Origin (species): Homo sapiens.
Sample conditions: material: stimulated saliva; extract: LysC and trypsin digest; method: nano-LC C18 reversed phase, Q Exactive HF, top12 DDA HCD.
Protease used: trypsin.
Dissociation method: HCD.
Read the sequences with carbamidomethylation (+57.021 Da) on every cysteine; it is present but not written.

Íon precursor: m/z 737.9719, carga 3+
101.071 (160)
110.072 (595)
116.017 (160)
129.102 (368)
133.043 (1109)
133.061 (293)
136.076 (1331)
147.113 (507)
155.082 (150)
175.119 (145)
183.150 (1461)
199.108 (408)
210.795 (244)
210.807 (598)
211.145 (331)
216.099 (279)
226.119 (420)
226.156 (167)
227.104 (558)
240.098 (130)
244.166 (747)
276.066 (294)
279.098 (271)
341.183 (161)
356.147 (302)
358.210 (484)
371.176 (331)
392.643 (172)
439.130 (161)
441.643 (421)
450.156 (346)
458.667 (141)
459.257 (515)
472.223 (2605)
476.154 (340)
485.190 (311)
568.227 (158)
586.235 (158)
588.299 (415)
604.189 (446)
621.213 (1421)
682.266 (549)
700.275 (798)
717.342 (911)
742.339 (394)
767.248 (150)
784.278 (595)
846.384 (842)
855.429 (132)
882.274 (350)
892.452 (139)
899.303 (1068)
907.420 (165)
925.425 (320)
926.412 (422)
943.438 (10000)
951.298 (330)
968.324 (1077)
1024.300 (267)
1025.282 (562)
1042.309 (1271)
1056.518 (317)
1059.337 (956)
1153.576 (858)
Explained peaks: 147.113: y1 +K; 244.166: y2 +P; 358.210: y3 +N; 459.257: y4 +T; 588.299: y5 +E; 717.342: y6 +E; 846.384: y7 +E; 943.438: y8 +P; 472.223: y8 2+; 1056.518: y9 +L; 1153.576: y10 +P; 621.213: b5; 784.278: b6 +Y; 899.303: b7 +D; 1059.337: b8 +C; 129.102: y1-H2O; 226.156: y2-H2O; 341.183: y3-NH3; 925.425: y8-H2O; 926.412: y8-NH3; 604.189: b5-NH3; 767.248: b6-NH3; 882.274: b7-NH3; 1042.309: b8-NH3; 183.150: internal PL-CO; 199.108: internal PE-CO; 211.145: internal PL; 216.099: internal TN; 227.104: internal PE; 276.066: internal DC; 279.098: internal YD; 356.147: internal PEE; 371.176: internal CPL; 439.130: internal YDC; 485.190: internal PEEE; 586.235: internal PEEET; 700.275: internal PEEETN; 133.043: imm C(cam); 136.076: imm Y
Rank 1: M[Oxidation]MNNNYDCPLPEEETNPK 55%; alternatively MM[Oxidation]NNNYDCPLPEEETNPK 45%
Too few site-determining ions to place the modification firmly.
Protein match: Plakophilin-1 (PKP1, Q13835)
Position in protein: 521-538
Precursor neutral mass: 2210.894 Da